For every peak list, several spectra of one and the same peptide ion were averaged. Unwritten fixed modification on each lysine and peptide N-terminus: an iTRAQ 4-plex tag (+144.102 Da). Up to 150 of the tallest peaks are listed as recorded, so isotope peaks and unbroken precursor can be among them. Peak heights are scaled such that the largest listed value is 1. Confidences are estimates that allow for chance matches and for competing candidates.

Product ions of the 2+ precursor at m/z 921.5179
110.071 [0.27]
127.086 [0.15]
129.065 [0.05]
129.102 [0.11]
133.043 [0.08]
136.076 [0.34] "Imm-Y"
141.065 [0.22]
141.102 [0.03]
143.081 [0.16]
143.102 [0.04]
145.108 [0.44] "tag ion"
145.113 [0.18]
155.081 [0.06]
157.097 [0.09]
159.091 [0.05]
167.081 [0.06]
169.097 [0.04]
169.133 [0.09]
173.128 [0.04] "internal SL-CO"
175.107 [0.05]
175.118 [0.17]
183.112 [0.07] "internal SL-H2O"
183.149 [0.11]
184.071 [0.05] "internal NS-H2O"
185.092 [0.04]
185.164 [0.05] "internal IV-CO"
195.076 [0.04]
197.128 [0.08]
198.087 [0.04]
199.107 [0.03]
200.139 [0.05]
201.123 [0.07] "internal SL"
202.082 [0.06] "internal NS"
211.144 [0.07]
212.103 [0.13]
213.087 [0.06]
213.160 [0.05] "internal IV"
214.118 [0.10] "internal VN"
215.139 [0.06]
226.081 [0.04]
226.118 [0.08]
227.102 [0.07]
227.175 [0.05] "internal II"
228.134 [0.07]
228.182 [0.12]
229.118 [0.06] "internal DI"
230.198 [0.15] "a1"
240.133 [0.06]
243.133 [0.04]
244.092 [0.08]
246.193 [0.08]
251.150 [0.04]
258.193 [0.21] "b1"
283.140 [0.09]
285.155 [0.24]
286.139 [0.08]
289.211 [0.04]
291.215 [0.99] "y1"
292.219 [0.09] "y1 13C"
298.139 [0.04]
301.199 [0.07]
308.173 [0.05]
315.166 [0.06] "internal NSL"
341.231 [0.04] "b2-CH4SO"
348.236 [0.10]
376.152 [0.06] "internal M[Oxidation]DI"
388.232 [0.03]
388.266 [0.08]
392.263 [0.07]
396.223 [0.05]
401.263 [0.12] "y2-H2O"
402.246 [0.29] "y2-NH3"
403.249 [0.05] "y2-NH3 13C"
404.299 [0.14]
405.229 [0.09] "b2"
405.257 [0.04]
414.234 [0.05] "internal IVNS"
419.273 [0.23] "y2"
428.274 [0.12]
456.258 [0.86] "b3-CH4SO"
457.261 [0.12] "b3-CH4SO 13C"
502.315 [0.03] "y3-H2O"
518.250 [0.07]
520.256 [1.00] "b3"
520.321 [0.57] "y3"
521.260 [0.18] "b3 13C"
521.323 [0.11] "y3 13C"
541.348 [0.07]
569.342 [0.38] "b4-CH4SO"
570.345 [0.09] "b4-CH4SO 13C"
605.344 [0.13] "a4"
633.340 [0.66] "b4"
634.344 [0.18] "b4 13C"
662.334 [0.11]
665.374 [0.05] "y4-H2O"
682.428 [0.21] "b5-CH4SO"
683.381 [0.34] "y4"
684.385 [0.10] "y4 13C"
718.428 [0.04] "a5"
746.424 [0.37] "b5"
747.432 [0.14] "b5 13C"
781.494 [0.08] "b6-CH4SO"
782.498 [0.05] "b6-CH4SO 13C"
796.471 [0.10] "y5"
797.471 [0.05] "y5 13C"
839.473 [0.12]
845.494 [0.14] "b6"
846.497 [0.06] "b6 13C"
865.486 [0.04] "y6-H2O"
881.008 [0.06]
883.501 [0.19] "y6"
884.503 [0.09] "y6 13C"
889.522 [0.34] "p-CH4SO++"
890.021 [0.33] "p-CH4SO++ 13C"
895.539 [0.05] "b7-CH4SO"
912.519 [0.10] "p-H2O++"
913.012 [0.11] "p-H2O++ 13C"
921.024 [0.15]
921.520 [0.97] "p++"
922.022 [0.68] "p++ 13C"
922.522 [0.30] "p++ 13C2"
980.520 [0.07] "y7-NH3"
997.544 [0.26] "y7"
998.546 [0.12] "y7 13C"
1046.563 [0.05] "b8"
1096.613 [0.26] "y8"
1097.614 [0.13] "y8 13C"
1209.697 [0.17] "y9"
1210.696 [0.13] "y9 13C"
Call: LM[Oxidation]DIIVNSLYTQK, 99%
Modified residues: oxidation on M2 | Formula: C77[13C]6H140N18[15N]2O24S | Calculated mass: 1841.0212 Da | Bonds covered: 12 of 12 | Residues the ladder does not order: none

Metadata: Taxonomy: Plasmodium falciparum. Note that fragmentation was by HCD.